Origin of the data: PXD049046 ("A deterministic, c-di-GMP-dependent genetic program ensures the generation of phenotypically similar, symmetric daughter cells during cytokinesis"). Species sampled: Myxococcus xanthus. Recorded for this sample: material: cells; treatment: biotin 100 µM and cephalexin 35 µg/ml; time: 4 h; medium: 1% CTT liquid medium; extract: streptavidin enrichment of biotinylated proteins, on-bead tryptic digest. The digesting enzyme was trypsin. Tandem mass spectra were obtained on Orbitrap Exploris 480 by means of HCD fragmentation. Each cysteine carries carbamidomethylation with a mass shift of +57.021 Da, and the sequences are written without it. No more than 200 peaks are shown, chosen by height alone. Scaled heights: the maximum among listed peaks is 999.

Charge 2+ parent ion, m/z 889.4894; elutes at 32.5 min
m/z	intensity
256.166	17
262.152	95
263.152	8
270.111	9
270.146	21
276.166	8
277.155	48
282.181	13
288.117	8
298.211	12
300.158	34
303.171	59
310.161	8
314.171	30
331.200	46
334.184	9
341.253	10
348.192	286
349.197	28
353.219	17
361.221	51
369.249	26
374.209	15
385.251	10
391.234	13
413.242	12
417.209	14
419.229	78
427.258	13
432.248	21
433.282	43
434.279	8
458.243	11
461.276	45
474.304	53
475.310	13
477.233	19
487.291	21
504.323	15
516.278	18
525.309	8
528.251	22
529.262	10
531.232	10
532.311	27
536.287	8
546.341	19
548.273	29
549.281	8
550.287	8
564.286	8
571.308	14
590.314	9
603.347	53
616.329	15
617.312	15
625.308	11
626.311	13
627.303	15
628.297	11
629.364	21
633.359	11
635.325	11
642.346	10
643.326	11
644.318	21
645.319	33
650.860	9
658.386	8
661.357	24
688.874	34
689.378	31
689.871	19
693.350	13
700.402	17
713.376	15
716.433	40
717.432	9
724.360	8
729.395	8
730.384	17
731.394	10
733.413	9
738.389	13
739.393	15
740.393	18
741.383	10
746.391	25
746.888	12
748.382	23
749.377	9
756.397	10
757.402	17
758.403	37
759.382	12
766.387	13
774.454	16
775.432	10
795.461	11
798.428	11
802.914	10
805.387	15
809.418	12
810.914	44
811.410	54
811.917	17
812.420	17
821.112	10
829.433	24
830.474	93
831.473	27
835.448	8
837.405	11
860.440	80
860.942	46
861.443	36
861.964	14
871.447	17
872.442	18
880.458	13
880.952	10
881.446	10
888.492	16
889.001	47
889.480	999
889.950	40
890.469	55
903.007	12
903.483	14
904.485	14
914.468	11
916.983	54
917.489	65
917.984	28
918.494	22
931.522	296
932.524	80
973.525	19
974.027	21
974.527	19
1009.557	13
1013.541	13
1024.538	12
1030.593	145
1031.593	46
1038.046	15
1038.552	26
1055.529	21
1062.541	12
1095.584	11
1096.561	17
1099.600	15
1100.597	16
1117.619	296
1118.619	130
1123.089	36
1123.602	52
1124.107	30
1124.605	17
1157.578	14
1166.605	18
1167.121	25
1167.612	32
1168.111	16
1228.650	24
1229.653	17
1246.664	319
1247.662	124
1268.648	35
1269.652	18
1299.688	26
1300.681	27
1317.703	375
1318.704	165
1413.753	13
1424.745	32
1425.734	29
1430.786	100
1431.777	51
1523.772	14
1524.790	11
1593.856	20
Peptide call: LAYLAESVTNLELVSR, probability 0.99
PTMs: none
Calculated monoisotopic mass: 1776.9622 Da
Error: +1.2 ppm
Share of listed intensity explained: 49%
Bond coverage: 13 of 15
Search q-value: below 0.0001
Peak identities: [(262.15, "y_2"), (263.15, "y_2 iso1"), (270.11, "internal AES-H2O"), (277.16, "internal YL"), (288.12, "internal AES"), (314.17, "internal LAE"), (348.19, "b_3"), (349.20, "b_3 iso1"), (361.22, "y_3"), (419.23, "internal AYLA"), (433.28, "a_4"), (461.28, "b_4"), (474.30, "y_4"), (475.31, "y_4 iso1"), (477.23, "internal YLAE"), (504.32, "a_5"), (532.31, "b_5"), (603.35, "y_5"), (633.36, "a_6"), (661.36, "b_6"), (716.43, "y_6"), (717.43, "y_6 iso1"), (730.38, "b_7-H2O"), (731.39, "b_7-H2O iso1"), (748.38, "b_7"), (830.47, "y_7"), (831.47, "y_7 iso1"), (931.52, "y_8"), (932.52, "y_8 iso1"), (1030.59, "y_9"), (1031.59, "y_9 iso1"), (1062.54, "b_10"), (1100.60, "y_10-NH3"), (1117.62, "y_10"), (1118.62, "y_10 iso1"), (1228.65, "y_11-H2O"), (1229.65, "y_11-H2O iso1"), (1246.66, "y_11"), (1247.66, "y_11 iso1"), (1299.69, "y_12-H2O"), (1300.68, "y_12-NH3"), (1317.70, "y_12"), (1318.70, "y_12 iso1"), (1413.75, "y_13-NH3"), (1430.79, "y_13"), (1431.78, "y_13 iso1"), (1593.86, "y_14")]